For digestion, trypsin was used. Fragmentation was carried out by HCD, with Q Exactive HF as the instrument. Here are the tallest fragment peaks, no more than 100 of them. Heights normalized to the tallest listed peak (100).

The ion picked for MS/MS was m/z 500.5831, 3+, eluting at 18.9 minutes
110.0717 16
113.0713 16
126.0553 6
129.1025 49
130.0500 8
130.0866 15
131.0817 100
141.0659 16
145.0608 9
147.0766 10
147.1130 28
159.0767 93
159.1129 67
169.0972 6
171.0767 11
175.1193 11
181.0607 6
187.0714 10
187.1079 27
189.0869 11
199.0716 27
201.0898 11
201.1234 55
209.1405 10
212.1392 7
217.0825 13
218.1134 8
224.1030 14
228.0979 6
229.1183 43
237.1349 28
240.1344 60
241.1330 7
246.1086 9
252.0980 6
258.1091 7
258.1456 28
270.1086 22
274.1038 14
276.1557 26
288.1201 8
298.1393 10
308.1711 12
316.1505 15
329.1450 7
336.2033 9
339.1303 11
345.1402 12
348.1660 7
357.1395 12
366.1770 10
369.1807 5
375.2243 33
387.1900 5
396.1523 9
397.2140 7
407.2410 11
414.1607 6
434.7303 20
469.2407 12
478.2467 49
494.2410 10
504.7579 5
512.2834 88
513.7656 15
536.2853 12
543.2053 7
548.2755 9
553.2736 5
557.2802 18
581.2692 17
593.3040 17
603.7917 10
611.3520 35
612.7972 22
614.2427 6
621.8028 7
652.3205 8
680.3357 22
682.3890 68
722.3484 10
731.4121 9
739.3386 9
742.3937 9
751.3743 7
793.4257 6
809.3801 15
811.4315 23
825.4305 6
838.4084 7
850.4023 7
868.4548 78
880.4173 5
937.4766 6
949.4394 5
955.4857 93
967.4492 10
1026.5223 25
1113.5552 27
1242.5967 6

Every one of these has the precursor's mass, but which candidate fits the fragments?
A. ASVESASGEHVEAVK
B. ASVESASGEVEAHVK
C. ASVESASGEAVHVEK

Pick C, ASVESASGEAVHVEK. Series b and y, matched ions: 17 for A, 16 for B and 21 for C.

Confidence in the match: high
Matched peaks:
  147.11 y1
  276.16 y2
  375.22 y3
  512.28 y4
  611.35 y5
  682.39 y6
  811.43 y7
  868.45 y8
  434.73 y8++
  955.49 y9
  478.25 y9++
  1026.52 y10
  513.77 y10++
  1113.56 y11
  557.28 y11++
  1242.60 y12
  621.80 y12++
  159.08 b2
  258.15 b3
  387.19 b4
  612.80 b13++
  129.10 y1-H2O
  130.09 y1-NH3
  793.43 y7-H2O
  397.21 y7-H2O++
  937.48 y9-H2O
  469.24 y9-H2O++
  504.76 y10-H2O++
  548.28 y11-H2O++
  141.07 b2-H2O
  240.13 b3-H2O
  369.18 b4-H2O
  603.79 b13-H2O++
  131.08 a2
  145.06 internal SG
  159.11 internal SV-CO
  169.10 internal SV-H2O
  187.07 internal GE
  187.11 internal SV
  189.09 internal ES-CO
  199.07 internal ES-H2O
  201.12 internal VE-CO
  209.14 internal VH-CO
  217.08 internal ES
  228.10 internal SAS-H2O
  229.12 internal VE
  237.13 internal VH
  246.11 internal SAS
  258.11 internal GEA
  270.11 internal ESA-H2O
  274.10 internal SGE
  288.12 internal ESA
  298.14 internal SVE-H2O
  308.17 internal AVH
  316.15 internal SVE
  336.20 internal VHV
  345.14 internal ASGE
  348.17 internal HVE-H2O
  366.18 internal HVE
  407.24 internal AVHV
  110.07 H immonium